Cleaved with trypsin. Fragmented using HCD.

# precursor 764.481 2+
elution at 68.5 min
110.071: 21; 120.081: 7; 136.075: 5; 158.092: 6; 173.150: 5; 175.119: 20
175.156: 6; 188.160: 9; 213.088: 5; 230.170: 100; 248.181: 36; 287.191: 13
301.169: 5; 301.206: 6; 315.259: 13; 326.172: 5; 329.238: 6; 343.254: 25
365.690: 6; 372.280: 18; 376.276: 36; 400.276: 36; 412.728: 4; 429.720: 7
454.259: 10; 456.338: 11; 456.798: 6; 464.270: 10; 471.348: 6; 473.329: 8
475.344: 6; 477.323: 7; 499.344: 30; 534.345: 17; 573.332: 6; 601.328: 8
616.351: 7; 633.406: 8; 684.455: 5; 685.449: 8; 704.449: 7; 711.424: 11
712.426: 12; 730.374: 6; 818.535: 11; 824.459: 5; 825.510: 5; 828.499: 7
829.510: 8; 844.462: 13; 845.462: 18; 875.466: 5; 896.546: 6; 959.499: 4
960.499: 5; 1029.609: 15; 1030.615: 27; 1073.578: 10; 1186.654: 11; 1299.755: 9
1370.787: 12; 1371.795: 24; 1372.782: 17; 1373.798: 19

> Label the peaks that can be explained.
376.276: y1, 477.323: y2, 534.345: y3, 704.449: y5, 1029.609: y8, 287.191: b1, 400.276: b2, 499.344: b3, 711.424: b5, 372.280: a2, 471.348: a3, 326.172: internal PDI, 230.170: intact tag

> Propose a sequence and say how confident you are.
[TMT6plex]-GIVPDIAVGTK[TMT6plex] - 99%